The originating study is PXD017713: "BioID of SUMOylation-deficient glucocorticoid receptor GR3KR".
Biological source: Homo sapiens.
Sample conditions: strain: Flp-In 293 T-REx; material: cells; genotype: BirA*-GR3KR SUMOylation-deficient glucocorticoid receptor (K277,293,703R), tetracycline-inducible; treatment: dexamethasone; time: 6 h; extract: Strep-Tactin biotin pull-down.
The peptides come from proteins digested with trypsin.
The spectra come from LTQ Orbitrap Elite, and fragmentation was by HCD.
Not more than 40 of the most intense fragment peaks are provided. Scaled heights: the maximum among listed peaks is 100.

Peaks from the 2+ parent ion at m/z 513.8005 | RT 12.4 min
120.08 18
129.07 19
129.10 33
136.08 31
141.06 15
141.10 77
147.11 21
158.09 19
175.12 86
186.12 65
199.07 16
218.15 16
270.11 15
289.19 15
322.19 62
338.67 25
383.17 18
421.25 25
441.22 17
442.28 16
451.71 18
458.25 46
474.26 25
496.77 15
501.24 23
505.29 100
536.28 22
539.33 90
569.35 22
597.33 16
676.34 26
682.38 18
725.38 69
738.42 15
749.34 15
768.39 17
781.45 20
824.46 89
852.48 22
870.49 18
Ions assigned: precursor-17^2 = 505.29 | y(6)-17 = 824.46 | y(1) = 175.12 | y(5)-17 = 725.38 | b(1) = 186.12 | y(3) = 458.25 | b(4) = 569.35 | b(6) = 852.48 | y(1)-17 = 158.09 | y(3)-17 = 441.22 | y(4)-17 = 597.33
Peptide: (+57.02)-KVQRPWR 65%